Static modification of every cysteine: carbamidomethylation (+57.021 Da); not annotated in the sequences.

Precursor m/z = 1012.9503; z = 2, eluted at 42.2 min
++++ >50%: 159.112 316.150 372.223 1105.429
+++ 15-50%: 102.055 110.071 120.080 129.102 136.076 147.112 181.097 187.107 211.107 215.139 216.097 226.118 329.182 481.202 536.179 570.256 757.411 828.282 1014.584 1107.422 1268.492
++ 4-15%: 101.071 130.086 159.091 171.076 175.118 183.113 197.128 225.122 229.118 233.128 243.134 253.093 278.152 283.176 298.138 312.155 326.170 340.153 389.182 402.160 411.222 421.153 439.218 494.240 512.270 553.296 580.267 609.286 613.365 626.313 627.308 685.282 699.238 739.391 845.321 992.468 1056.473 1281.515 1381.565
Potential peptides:
1. SVELTNLYPYCDYEMK [0.99]
Mods: only the fixed ones
Chemical formula: C90H133N19O30S2
Calculated mass: 2023.8907 Da
Intensity explained: 61%
Organism: Homo sapiens
Precursor neutral mass: 2023.886 Da
Order not fixed by the main ion series: S1-V2, L4-N6, P9-Y10, Y13-E14
Ions assigned:
ion	m/z
y1 +K	147.11
y2 +M	278.15
y4 +YE	570.26
y5 +D	685.28
y6 +C	845.32
y8 +PY	1105.43
y9 +Y	1268.49
y10 +L	1381.57
b2 +SV	187.11
b3 +E	316.15
b7	757.41
y1-H2O	129.10
y1-NH3	130.09
y3-H2O	389.18
y6-NH3	828.28
b3-H2O	298.14
b4-H2O	411.22
b5-H2O	512.27
b6-H2O	626.31
b7-H2O	739.39
a2	159.11
int. LT-H2O	197.13
int. VE-H2O	211.11
int. LT	215.14
int. TN	216.10
int. EL-H2O	225.12
int. VE	229.12
int. EL	243.13
int. LTN	329.18
int. PYC	421.15
int. PYCD	536.18
int. PYCDY	699.24
Imm-E	102.06
Imm-Y	136.08

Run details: The sample material stems from Homo sapiens. The sample: run type: fraction series; strain: HCCLM3; material: cells; health: hepatocellular carcinoma; method: Q Exactive, data-dependent LC-MS/MS. Fragmented by HCD.